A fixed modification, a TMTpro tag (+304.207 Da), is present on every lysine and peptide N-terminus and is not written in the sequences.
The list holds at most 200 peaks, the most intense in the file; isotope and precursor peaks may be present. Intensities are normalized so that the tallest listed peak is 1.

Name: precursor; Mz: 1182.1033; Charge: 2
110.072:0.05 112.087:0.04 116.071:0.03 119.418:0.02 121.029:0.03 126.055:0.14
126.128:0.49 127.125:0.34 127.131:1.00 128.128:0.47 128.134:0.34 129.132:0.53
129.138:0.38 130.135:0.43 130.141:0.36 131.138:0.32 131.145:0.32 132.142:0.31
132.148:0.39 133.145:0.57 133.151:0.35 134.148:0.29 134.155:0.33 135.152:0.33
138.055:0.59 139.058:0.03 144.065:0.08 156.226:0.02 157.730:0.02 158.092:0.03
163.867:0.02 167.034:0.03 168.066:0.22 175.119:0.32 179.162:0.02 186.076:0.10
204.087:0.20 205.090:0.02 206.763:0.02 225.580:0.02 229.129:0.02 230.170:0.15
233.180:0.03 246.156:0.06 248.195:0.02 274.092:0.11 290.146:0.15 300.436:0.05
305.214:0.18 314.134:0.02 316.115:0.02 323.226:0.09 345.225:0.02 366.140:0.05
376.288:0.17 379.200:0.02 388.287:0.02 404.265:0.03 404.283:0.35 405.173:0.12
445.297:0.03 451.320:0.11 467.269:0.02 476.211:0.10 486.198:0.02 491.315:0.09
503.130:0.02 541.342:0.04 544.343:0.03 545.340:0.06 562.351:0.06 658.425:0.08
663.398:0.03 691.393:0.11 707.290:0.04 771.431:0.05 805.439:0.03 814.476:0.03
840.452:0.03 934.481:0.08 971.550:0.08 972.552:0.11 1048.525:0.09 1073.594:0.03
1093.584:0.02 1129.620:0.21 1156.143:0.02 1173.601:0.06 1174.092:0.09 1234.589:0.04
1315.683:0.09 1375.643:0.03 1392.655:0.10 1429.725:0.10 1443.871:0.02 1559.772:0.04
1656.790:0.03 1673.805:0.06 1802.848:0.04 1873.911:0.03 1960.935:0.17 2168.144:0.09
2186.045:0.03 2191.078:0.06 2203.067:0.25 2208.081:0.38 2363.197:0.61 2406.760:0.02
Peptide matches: {"VSAENENGEGTPSEITVVAR": "99%"}
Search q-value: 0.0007
Protein match: Titin (TTN, Q8WZ42)
Location: 20882-20901
Neutral mass: 2362.192 Da
Residues the ladder does not order: G8-E9, G10-T11, P12-E14, T16-V17
Peak labels:
mz,ion
175.119,y1
246.156,y2
345.225,y3
545.340,y5
658.425,y6
971.550,y9
1129.620,y11
1315.683,y13
1429.725,y14
404.283,b1
491.315,b2
562.351,b3
691.393,b4
805.439,b5
934.481,b6
1048.525,b7
1234.589,b9
1392.655,b11
158.092,y1-NH3
229.129,y2-NH3
544.343,b3-H2O
376.288,a1
663.398,a4
1173.601,p-NH3++
2363.197,p
314.134,int PSE
112.087,imm(R-NH3)
305.214,tag ion
126.128,reporter
127.125,reporter
127.131,reporter
128.128,reporter
128.134,reporter
129.132,reporter
129.138,reporter
130.135,reporter
130.141,reporter
131.138,reporter
131.145,reporter
132.142,reporter
132.148,reporter
133.145,reporter
133.151,reporter
134.148,reporter
134.155,reporter
135.152,reporter
1174.092,p-NH3++ 13C

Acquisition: Species sampled: Homo sapiens. The study looks for molecular signatures of myocardial recovery after left ventricular assist device (LVAD) support in heart failure. Paired pre- and post-LVAD left ventricular samples from responders and non-responders, plus non-failing control hearts, were profiled by TMTpro quantitative proteomics and phosphoproteomics. Conditions of this sample: material: left ventricular myocardium. The proteins underwent trypsin digestion. MS used: Q Exactive HF-X. These are deconvoluted peaks, so an ion of higher charge, the precursor included, can appear at its 1+ m/z.